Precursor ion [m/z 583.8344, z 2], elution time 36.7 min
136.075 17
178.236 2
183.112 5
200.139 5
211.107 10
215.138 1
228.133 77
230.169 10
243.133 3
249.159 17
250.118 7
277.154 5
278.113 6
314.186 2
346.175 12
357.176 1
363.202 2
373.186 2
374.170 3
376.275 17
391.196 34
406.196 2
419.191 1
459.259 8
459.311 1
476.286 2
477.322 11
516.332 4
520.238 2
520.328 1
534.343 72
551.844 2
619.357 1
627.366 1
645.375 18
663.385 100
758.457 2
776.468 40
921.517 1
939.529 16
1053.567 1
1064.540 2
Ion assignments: 376.275 = y1, 477.322 = y2, 534.343 = y3, 663.385 = y4, 776.468 = y5, 939.529 = y6, 1053.567 = y7, 228.133 = b2, 391.196 = b3, 459.311 = y2-18, 516.332 = y3-18, 645.375 = y4-18, 758.457 = y5-18, 921.517 = y6-18, 211.107 = b2-17, 373.186 = b3-18, 374.170 = b3-17, 200.139 = a2, 363.202 = a3, 215.138 = int(IE-28), 243.133 = int(IE), 249.159 = int(YI-28), 250.118 = int(NY-28), 277.154 = int(YI), 278.113 = int(NY), 406.196 = int(YIE), 520.238 = int(NYIE), 136.075 = imm(Y), 230.169 = tag ion
Plausible peptides:
1. LNYIEGTK(tmt) (prob. 99%)
Mods: a TMT 6/10/11-plex tag on K8
Formula: C50[13C]4H88N11[15N]O16
Monoisotopic mass: 1165.6546 Da
Precursor mass error: -0.3 ppm
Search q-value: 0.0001
Protein: Cytosolic non-specific dipeptidase (CNDP2, A0ABI7X4T6)
Residues: 454-461
Residues the ladder does not order: none

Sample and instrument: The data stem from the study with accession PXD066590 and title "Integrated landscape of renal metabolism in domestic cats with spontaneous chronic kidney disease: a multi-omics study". The biological material was derived from Felis catus. Recorded for this sample: material: kidney cortex. Digested with trypsin. The instrument in this experiment was Orbitrap Fusion Lumos.